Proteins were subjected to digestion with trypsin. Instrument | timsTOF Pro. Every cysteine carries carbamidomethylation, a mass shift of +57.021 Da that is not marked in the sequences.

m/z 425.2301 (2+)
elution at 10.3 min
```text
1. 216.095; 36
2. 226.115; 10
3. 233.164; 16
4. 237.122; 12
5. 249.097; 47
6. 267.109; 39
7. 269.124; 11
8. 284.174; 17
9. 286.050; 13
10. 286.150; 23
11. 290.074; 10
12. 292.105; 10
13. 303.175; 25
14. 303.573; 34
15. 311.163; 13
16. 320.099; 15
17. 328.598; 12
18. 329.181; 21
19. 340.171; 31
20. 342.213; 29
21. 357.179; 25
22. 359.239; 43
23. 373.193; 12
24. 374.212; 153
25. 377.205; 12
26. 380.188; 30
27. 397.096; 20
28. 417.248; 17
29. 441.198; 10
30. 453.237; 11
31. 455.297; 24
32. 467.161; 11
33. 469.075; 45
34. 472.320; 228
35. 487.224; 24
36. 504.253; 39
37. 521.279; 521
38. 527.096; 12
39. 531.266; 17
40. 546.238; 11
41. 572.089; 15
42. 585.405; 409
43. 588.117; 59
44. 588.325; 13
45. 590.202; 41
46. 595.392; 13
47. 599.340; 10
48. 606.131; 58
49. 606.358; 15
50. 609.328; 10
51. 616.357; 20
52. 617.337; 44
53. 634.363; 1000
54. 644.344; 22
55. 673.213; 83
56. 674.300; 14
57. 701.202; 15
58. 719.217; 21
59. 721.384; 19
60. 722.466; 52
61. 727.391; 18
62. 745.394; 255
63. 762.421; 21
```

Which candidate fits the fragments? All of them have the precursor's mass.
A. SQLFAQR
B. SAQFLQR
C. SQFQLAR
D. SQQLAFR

A

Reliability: probable, 95%
Fragment matches: 634.36 y5+, 521.28 y4+, 745.39 y6-NH3+, 374.21 y3+, 617.34 y5-NH3+, 504.25 y4-NH3+, 216.10 b2+, 303.18 y2+, 286.15 y2-NH3+, 762.42 y6+, 329.18 b3+